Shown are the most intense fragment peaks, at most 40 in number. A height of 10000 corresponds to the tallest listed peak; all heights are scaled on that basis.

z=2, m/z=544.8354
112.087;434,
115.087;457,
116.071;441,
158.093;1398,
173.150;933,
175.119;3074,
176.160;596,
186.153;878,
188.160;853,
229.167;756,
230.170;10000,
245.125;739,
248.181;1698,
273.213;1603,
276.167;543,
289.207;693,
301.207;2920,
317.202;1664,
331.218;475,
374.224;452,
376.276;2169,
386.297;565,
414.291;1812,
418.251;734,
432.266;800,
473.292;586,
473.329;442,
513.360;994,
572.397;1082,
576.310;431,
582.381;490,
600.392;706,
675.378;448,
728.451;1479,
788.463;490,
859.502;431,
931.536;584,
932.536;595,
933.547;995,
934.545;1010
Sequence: (+229.16)-AIVSAGVSR
Certainty: firm
Modified residues: a TMT 6/10/11-plex tag on the N-terminus
Molecular formula: C44[13C]4H86N13[15N]O14
Calculated monoisotopic mass: 1087.6552 Da
Precursor error: +0.9 ppm
Matched intensity: 60%
Backbone bonds with an ion: 6 of 8
Source protein: Uncharacterized protein (EHUX00137_LOCUS7783, A0A7S3W520)
Species: Emiliania huxleyi
Observed mass: 1087.656 Da
Residues whose order the peaks leave open: A5-G6, V7-S8
Ion assignments:
112.087;434 "immonium R-NH3",
115.087;457 "n/a",
116.071;441 "n/a",
158.093;1398 "y1-NH3+",
173.150;933 "n/a",
175.119;3074 "y1+",
176.160;596 "n/a",
186.153;878 "n/a",
188.160;853 "n/a",
229.167;756 "n/a",
230.170;10000 "cleaved tag",
245.125;739 "y2-NH3+",
248.181;1698 "n/a",
273.213;1603 "a1+",
276.167;543 "n/a",
289.207;693 "n/a",
301.207;2920 "b1+",
317.202;1664 "n/a",
331.218;475 "n/a",
374.224;452 "n/a",
376.276;2169 "n/a",
386.297;565 "a2+",
414.291;1812 "b2+",
418.251;734 "n/a",
432.266;800 "n/a",
473.292;586 "n/a",
473.329;442 "n/a",
513.360;994 "b3+",
572.397;1082 "a4+",
576.310;431 "y6+",
582.381;490 "b4-H2O+",
600.392;706 "b4+",
675.378;448 "y7+",
728.451;1479 "b6+",
788.463;490 "y8+",
859.502;431 "n/a",
931.536;584 "n/a",
932.536;595 "n/a",
933.547;995 "n/a",
934.545;1010 "n/a"

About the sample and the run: The material is from Emiliania huxleyi. Cleaved with trypsin. The spectra come from Q Exactive HF, and fragmentation was by HCD.